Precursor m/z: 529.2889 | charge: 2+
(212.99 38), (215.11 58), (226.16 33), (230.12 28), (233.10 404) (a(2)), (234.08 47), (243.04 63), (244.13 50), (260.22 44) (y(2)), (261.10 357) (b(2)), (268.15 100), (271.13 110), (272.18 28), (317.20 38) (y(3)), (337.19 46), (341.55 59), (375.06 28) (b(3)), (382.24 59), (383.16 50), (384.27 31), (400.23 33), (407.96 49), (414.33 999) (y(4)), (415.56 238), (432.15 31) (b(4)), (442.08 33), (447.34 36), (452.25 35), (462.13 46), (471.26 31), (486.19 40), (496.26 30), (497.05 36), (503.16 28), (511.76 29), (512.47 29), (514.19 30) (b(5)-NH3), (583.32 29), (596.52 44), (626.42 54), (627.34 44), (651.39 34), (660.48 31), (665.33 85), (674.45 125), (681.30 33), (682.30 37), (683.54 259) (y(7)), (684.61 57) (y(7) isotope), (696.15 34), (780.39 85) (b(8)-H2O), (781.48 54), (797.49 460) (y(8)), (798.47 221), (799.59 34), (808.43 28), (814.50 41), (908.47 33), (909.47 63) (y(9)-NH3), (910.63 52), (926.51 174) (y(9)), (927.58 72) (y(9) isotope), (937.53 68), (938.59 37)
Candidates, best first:
* MENGVIPGIK - 99%
Modified residues: none
Molecular formula: C46H80N12O14S
Precursor mass error: -0.5 ppm
Share of listed intensity explained: 54%
Cleavages seen: 7 of 9
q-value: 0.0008
Precursor neutral mass: 1056.563 Da
Cleavage: one end was not made by the enzyme
Stretches of unproven order: V5-I6, I9-K10

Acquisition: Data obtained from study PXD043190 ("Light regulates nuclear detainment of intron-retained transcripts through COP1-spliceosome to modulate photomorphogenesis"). In terms of species, the sample is from Arabidopsis thaliana. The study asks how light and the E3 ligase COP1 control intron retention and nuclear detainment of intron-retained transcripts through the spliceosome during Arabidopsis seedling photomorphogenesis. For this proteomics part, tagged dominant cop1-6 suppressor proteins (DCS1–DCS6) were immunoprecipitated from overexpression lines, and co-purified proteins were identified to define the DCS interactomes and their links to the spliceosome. Sample details: genotype: DCS5 overexpression (YFP tag); treatment: immunoprecipitation bait DCS5 (YFP tag). Digestion: trypsin. Measured on Orbitrap Fusion (HCD). Fragment masses are of low resolution, good to about 0.5 m/z.